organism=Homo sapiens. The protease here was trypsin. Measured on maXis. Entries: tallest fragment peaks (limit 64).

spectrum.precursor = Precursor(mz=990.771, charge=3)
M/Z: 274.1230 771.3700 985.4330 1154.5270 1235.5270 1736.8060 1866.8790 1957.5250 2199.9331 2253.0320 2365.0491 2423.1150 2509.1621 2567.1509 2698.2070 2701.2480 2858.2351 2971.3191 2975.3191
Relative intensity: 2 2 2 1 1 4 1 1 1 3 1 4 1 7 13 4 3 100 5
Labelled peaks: -
Sequences that fit: no reliable match
Neutral mass: 2969.291 Da